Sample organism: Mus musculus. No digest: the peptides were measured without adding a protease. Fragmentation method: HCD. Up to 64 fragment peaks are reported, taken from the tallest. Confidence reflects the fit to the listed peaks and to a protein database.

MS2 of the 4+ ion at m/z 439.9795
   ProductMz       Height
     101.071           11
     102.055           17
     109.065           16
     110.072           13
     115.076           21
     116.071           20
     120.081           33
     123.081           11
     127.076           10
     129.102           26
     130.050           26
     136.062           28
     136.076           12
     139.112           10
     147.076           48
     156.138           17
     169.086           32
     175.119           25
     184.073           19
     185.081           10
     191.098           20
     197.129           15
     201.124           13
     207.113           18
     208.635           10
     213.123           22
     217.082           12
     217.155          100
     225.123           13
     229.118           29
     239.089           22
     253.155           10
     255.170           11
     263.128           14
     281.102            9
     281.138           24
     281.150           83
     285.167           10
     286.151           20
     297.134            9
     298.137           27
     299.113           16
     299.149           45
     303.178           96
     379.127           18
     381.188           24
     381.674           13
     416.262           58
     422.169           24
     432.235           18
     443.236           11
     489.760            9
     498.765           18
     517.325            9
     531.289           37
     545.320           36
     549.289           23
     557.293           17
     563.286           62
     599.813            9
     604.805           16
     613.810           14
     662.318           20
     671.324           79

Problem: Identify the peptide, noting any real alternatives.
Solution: SPRTPDRVSETDIQR
Assignment confidence: confident

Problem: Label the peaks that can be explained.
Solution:
303.178 → y2
671.324 → b12++
563.286 → b10++
416.262 → y3
531.289 → y4
175.119 → y1
662.318 → b12-H2O++
286.151 → y2-NH3
498.765 → b9++
557.293 → y14+++
102.055 → imm E
604.805 → b11-H2O++
613.810 → b11++
101.071 → imm Q
285.167 → y2-H2O
208.635 → y3++
489.760 → b9-H2O++

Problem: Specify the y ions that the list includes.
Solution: y1, y2, y3, y4 and y14.

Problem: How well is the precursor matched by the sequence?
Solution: theoretical_mz=439.9789; error=+1.4 ppm.

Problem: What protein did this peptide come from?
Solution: Neuroendocrine protein 7B2 (Scg5, P12961), residues 28 to 42.